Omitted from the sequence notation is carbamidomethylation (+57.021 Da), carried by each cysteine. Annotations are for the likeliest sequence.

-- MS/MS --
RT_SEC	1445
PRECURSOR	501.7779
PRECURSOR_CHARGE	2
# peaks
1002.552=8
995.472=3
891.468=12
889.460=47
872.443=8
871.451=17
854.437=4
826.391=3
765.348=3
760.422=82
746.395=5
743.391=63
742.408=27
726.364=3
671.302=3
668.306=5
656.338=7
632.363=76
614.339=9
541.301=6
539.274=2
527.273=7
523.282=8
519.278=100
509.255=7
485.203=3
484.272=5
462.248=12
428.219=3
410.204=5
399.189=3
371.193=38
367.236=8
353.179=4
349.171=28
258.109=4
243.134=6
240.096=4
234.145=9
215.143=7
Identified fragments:
234.145,y2 +SK
349.171,y3 +D
519.278,y5 +GI
632.363,y6 +L
760.422,y7 +Q
889.460,y8 +E
243.134,b2 +LE
371.193,b3 +Q
484.272,b4 +L
541.301,b5 +G
742.408,y7-H2O
743.391,y7-NH3
871.451,y8-H2O
872.443,y8-NH3
353.179,b3-H2O
523.282,b5-H2O
215.143,a2
1002.552,p
240.096,int EQ-H2O
258.109,int EQ
Rank 1: LEQLGIDSK (confidence 0.99)
Formula: C43H75N11O16 | Calculated mass: 1001.5393 Da | Precursor error: +1.9 ppm | Bonds covered: 7 of 8 | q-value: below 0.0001 | Species: Flavobacterium johnsoniae | Precursor neutral mass: 1001.541 Da | Order not shown by the fragments: S8-K9

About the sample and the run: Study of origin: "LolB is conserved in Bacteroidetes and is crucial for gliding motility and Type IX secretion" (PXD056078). Biological source: Flavobacterium johnsoniae. The peptides come from proteins digested with trypsin. Instrument used: timsTOF Pro.